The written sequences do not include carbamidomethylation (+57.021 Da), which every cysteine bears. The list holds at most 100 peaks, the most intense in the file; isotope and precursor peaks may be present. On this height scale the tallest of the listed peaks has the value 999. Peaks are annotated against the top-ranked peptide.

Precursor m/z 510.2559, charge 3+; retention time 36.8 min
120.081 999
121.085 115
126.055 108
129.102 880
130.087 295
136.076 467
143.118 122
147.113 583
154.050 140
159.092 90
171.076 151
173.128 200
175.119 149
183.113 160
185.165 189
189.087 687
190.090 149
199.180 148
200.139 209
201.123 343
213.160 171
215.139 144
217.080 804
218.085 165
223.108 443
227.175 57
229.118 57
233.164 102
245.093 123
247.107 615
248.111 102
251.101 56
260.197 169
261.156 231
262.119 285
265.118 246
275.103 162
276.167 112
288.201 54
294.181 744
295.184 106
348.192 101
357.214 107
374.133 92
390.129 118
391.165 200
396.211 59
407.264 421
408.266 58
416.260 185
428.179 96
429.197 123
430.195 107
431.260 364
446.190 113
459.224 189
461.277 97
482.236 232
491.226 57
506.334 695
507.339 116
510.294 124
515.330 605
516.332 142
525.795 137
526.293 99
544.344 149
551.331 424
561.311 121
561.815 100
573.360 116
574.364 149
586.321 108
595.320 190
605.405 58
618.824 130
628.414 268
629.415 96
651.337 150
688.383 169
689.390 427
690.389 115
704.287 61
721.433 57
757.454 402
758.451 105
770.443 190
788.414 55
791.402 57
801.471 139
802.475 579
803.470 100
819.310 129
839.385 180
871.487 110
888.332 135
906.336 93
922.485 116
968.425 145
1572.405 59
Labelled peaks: 147.113 y1, 294.181 y2, 407.264 y3, 506.334 y4, 605.405 y5, 922.485 y8, 525.795 y9++, 561.311 y10++, 618.824 y11++, 129.102 y1-H2O, 130.087 y1-NH3, 276.167 y2-H2O, 275.103 b2-H2O, 390.129 b3-H2O, 704.287 b6-H2O, 819.310 b7-H2O, 265.118 a2, 430.195 internal-DAKD, 446.190 internal-KDDS, 120.081 Imm-F, 136.076 Imm-Y, 121.085 Imm-F 13C, 295.184 y2 13C, 408.266 y3 13C, 507.339 y4 13C, 526.293 y9++ 13C, 561.815 y10++ 13C
Best match: EYDAKDDSVVLFK, probability 0.99
Modified residues: none
Theoretical neutral mass: 1527.7457 Da
Bond coverage: 9 of 12
Protein match: Protein disulfide-isomerase (PSYICH_LOCUS9341, A0A9P0GF67)
Protein positions: 195-207
Order taken from the database: E1-Y2, D6-S8

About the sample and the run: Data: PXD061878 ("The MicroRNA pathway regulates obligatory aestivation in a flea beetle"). Species of origin: Psylliodes chrysocephalus. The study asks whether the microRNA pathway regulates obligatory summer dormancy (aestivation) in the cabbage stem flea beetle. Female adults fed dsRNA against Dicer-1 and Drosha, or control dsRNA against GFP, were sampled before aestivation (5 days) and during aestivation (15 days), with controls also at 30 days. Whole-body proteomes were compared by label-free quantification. Sample details: material: whole body, adult females (pool of 4). Protease: trypsin. MS2 spectra: HCD, acquired on Q Exactive.